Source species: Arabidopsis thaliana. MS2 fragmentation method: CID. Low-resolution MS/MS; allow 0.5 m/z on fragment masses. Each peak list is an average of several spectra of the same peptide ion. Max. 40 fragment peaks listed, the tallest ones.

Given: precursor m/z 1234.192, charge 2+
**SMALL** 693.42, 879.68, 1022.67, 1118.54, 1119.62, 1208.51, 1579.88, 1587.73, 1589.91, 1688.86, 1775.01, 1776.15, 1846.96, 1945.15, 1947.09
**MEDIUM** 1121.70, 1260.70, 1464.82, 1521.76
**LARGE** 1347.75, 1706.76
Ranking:
- (itraq8)-FAVASVAAVSADAGGGAPAAAK(itraq8) (confidence 0.90)
Elemental formula: C95[13C]14H179N29[15N]2O33 | Calculated monoisotopic mass: 2466.3692 Da | Share of listed intensity explained: 77% | Bonds covered: 8 of 21 | From protein: Large ribosomal subunit protein uL10y (RPP0B, Q42112) | Position in protein: 277-298 | Protein's organism: Arabidopsis thaliana
Annotated peaks: b4 693.42, b6 879.68, y12 1260.70, y13 1347.75, b13 1464.82, b14 1521.76, b17-H2O 1688.86, b17 1706.76, y18 1775.01, y18 13C 1776.15, a19 1846.96, y20 1945.15